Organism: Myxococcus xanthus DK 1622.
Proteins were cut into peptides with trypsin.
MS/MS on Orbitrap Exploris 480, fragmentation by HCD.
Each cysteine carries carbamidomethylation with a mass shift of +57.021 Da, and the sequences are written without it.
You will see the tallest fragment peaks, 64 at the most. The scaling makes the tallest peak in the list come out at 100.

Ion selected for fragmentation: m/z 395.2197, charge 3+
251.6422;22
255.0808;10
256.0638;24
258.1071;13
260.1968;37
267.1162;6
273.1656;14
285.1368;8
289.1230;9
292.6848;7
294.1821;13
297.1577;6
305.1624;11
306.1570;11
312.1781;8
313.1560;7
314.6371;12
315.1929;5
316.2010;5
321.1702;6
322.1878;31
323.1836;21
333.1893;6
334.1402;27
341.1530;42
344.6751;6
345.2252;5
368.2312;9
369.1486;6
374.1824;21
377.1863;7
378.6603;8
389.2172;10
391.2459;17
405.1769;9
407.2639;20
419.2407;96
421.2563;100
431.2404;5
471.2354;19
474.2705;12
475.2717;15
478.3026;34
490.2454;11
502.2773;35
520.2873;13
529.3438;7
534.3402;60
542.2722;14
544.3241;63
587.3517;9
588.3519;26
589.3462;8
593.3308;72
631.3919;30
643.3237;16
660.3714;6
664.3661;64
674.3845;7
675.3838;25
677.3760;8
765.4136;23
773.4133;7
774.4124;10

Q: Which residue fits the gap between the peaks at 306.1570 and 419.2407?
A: Here the gap is 113.0837, a match for leucine or isoleucine (L/I) with its residue mass of 113.0841.

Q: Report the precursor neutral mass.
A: 1182.637 Da, the result of (m/z minus 1.00728) times 3.

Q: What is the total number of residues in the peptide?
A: The peptide has 11 residues.

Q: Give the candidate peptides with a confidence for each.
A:
* HAPITADAFLK (99%)

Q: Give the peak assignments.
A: 251.6422 [b5-H2O²⁺]; 258.1071 [internal ADA]; 260.1968 [y2]; 306.1570 [b3]; 334.1402 [internal DAF]; 344.6751 [b7-H2O²⁺]; 389.2172 [prec-H2O³⁺]; 391.2459 [a4]; 405.1769 [internal ADAF]; 407.2639 [y3]; 419.2407 [b4]; 431.2404 [y8-NH3²⁺]; 478.3026 [y4]; 502.2773 [b5-H2O]; 520.2873 [b5]; 593.3308 [y5]; 664.3661 [y6]; 765.4136 [y7]

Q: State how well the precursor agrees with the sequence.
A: The m/z calculates to 395.2205, so the error is -2.1 ppm.

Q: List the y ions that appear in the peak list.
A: y2, y3, y4, y5, y6 and y7.

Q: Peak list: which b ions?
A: b3, b4 and b5.